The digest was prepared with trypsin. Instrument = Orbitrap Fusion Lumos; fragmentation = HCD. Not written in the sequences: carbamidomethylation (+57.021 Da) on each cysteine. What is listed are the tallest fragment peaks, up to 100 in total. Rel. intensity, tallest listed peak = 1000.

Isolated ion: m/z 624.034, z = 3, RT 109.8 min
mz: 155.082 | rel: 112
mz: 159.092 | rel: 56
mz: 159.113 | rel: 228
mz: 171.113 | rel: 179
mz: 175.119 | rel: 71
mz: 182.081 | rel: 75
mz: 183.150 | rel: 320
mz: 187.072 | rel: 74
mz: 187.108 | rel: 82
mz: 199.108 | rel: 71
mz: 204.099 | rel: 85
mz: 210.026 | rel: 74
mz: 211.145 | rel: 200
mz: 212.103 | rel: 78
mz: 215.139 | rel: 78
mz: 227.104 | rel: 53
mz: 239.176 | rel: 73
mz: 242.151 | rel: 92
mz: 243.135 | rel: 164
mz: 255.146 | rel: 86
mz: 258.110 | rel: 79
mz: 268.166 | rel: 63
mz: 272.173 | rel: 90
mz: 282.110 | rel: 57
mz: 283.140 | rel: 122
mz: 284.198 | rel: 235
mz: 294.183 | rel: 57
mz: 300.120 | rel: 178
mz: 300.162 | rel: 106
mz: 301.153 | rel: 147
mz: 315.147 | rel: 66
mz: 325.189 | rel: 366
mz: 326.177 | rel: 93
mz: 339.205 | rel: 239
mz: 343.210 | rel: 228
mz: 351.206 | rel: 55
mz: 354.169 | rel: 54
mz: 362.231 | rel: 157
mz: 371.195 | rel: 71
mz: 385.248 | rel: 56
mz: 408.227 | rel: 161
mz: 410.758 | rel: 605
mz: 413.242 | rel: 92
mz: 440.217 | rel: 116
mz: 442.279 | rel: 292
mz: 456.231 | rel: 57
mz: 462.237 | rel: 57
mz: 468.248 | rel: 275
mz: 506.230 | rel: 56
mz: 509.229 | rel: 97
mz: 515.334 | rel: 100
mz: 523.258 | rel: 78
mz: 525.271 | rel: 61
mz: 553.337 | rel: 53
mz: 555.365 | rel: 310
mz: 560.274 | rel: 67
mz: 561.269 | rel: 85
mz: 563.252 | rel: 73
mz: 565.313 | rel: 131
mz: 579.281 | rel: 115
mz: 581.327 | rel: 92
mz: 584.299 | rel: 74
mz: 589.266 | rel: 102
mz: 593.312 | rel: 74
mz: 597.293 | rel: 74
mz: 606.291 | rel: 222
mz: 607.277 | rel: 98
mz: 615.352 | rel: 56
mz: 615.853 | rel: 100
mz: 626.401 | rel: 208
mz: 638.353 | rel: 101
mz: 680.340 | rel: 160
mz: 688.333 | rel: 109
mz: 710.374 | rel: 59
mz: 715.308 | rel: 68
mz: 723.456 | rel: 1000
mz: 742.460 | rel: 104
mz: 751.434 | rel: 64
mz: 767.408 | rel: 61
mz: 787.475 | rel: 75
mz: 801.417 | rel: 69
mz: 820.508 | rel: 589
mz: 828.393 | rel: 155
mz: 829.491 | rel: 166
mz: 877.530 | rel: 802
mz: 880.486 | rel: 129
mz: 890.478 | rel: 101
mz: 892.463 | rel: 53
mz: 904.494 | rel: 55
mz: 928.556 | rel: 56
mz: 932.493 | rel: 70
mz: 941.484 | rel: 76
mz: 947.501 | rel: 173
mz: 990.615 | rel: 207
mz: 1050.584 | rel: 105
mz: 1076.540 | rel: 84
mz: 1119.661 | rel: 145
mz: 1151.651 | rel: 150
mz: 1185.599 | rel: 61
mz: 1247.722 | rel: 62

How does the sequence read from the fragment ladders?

Charge 3+ and m/z 624.034 put the neutral mass of the precursor at 1869.080 Da.

The y ions, taken from the C-terminus, build up from water plus a proton (19.018):
y1 175.119: +156.101 = R
y2 272.173: +97.054 = P
y3 343.210: +71.037 = A
y4 442.279: +99.069 = V
y5 555.365: +113.086 = L/I
y6 626.401: +71.036 = A
y7 723.456: +97.055 = P
y8 820.508: +97.052 = P
y9 877.530: +57.022 = G
y10 990.615: +113.085 = L/I
y11 1119.661: +129.046 = E
y12 1247.722: +128.061 = Q
Spacing between the final y ion and MH+: 622.37 = residues not identified by this step

b ions in order from the N-terminus, measured from a proton (1.007):
b2 171.113: +170.106 = a gap, perhaps A + V, or G + L/I
b3 284.198: +113.085 = L/I
b4 413.242: +129.044 = E
b? 751.434: +338.192 = residues not identified by this step
b? 880.486: +129.052 = E
b? 1050.584: +170.098 = a gap, perhaps A + V, or G + L/I

Between the cleavages of b 413.242 and y 1247.722, by the precursor mass: 210.13 = a gap, perhaps L/I + P

Together the steps give [gap 170.106]LE[gap 210.13]QELGPPALVAPR, with each open stretch written as its mass. Read L as L or I.

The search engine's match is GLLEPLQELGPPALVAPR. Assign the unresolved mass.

Gap 170.106 -> GL (170.106)
Gap 210.13 -> PL (210.137)
Total: 1869.072 Da calculated, 1869.080 Da from the precursor.

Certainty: 99%
Matched peaks:
| m/z | ion |
|---|---|
| 155.082 | int. GP |
| 171.113 | b2 |
| 175.119 | y1 |
| 183.150 | int. PL-CO |
| 199.108 | int. EP-CO |
| 211.145 | int. PL |
| 215.139 | int. LE-CO |
| 227.104 | int. EP |
| 242.151 | int. LQ |
| 243.135 | int. LE |
| 255.146 | y2-NH3 |
| 258.110 | int. QE |
| 268.166 | int. LGP |
| 272.173 | y2 |
| 284.198 | b3 |
| 339.205 | int. PLQ |
| 343.210 | y3 |
| 362.231 | y7^2 |
| 371.195 | int. LQE |
| 385.248 | a4 |
| 410.758 | y8^2 |
| 413.242 | b4 |
| 442.279 | y4 |
| 468.248 | int. EPLQ |
| 555.365 | y5 |
| 615.352 | y12-H2O^2 |
| 615.853 | y12-NH3^2 |
| 626.401 | y6 |
| 638.353 | int. PLQELG |
| 723.456 | y7 |
| 751.434 | b7 |
| 820.508 | y8 |
| 877.530 | y9 |
| 880.486 | b8 |
| 990.615 | y10 |
| 1050.584 | b10 |
| 1119.661 | y11 |
| 1247.722 | y12 |